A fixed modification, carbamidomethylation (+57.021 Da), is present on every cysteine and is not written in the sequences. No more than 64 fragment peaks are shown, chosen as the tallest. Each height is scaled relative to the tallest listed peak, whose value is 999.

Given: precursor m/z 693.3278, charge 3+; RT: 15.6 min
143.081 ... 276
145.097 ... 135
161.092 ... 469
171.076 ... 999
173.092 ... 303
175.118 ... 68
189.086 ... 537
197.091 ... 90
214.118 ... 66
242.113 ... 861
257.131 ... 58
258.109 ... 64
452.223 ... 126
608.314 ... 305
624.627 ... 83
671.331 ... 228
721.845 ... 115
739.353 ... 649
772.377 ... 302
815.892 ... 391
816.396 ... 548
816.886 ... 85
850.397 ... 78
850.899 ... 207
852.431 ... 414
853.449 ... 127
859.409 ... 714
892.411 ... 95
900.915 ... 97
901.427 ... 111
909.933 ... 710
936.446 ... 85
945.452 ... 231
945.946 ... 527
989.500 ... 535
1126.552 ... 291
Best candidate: STATSSTTSQHHIMGVYNR, almost certain
Mass error: -1.5 ppm; Matched intensity: 87%; Bond coverage: 14 of 18; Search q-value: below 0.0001; Measured neutral mass: 2076.962 Da
Assigned peaks: b2-18 at 171.08 | b3-18 at 242.11 | y15^2 at 859.41 | y16^2 at 909.93 | y6 at 739.35 | y14^2 M+1 at 816.40 | b2 at 189.09 | y8 at 989.50 | a2 at 161.09 | y7 at 852.43 | y14^2 at 815.89 | y5 at 608.31 | int(TA) at 173.09 | y13^2 at 772.38 | y9 at 1126.55 | y17^2 at 945.45 | y11^2 at 671.33 | y15-17^2 at 850.90 | int(TA-28) at 145.10 | y3 at 452.22 | y12^2 at 721.85 | y16-17^2 at 901.43 | y16-18^2 at 900.92 | y17-18^2 at 936.45 | y15-18^2 at 850.40 | y1 at 175.12

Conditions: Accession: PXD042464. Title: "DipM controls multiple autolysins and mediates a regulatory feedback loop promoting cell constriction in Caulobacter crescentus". The sample is from Caulobacter vibrioides. Conditions of this sample: strain: NA1000 derivative; material: cells; extract: anti-FLAG co-immunoprecipitation after formaldehyde crosslinking. Proteins were cut into peptides with trypsin. Setup: Q Exactive Plus, HCD.